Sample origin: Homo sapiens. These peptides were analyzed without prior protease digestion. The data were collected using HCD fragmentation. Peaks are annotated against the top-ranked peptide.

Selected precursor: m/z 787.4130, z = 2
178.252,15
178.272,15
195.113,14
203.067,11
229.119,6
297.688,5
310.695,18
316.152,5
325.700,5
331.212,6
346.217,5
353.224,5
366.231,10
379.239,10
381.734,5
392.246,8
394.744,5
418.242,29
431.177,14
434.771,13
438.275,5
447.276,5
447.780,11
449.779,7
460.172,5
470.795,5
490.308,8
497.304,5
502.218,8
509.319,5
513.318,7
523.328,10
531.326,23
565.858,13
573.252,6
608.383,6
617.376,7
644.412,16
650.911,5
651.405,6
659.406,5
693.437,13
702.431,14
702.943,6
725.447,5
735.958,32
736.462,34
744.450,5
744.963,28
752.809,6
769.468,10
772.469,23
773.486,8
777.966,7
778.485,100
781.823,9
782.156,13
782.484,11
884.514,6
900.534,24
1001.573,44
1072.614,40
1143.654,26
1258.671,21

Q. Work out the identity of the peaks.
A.
ion	m/z
y3	331.212
y4	418.242
y5	531.326
y6	644.412
y7	772.469
y8	900.534
y9	1001.573
y10	1072.614
y11	1143.654
y12	1258.671
b2	203.067
b3	316.152
b4	431.177
b5	502.218
b6	573.252
y5-H2O	513.318

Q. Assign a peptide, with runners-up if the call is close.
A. SDLDAATQQLLSRGV - 0.99

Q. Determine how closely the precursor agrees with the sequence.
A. We calculate m/z 787.4127, so the error is +0.4 ppm.

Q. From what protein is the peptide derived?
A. ATP synthase F(1) complex subunit alpha, mitochondrial (ATP5F1A, P25705), residues 451 to 465.

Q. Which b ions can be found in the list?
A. b2, b3, b4, b5 and b6.